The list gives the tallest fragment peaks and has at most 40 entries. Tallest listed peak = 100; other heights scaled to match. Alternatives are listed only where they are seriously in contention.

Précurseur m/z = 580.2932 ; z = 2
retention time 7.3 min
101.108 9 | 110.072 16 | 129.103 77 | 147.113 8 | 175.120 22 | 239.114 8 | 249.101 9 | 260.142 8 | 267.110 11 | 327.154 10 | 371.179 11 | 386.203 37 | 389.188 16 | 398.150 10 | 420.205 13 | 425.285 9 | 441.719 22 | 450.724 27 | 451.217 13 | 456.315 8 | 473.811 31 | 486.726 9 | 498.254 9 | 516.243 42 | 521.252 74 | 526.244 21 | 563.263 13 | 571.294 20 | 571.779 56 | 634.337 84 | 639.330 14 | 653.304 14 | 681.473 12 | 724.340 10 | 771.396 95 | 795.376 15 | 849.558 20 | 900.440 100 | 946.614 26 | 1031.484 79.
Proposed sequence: KMEHLTMNR - almost certain
Modifications: none
Elemental formula: C47H82N16O14S2
Explained intensity: 72%
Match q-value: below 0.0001
Source protein: Uncharacterized protein (DEACI_0353, A0A8S0W4J8)
Observed mass: 1158.572 Da
Residues the ladder does not order: M7-N8
Peak annotations:
101.108 9 a1 | 110.072 16 imm H | 129.103 77 ? | 147.113 8 ? | 175.120 22 y1 | 239.114 8 ? | 249.101 9 EH-H2O internal | 260.142 8 b2 | 267.110 11 EH internal | 327.154 10 ? | 371.179 11 b3-H2O | 386.203 37 y6(2+) | 389.188 16 b3 | 398.150 10 MEH internal | 420.205 13 y3 | 425.285 9 ? | 441.719 22 y7-H2O(2+) | 450.724 27 y7(2+) | 451.217 13 ? | 456.315 8 ? | 473.811 31 ? | 486.726 9 ? | 498.254 9 a4 | 516.243 42 y8(2+) | 521.252 74 y4 | 526.244 21 b4 | 563.263 13 ? | 571.294 20 ? | 571.779 56 precursor-NH3(2+) | 634.337 84 y5 | 639.330 14 b5 | 653.304 14 ? | 681.473 12 ? | 724.340 10 ? | 771.396 95 y6 | 795.376 15 ? | 849.558 20 ? | 900.440 100 y7 | 946.614 26 ? | 1031.484 79 y8.
Further peaks fit a co-eluting peptide: THTANQAAPPAPKPIVK (3+, m/z 581.00): y1 = 147.113, b2 = 239.114, b6 = 653.304, y6 = 681.473, b7 = 724.340, b8 = 795.376, y8 = 849.558, y9 = 946.614

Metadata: Species sampled: Acididesulfobacillus acetoxydans. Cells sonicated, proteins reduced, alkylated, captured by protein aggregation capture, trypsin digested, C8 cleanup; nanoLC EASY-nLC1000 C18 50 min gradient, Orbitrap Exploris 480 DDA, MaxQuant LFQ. The sample: strain: DSM 29876; material: cells; medium: anoxic basal medium with glycerol and yeast extract; time: mid-exponential phase; treatment: nitrate as electron acceptor (20 mM nitrate). For digestion, trypsin was used. Instrument: Orbitrap Exploris 480 (fragmentation by HCD).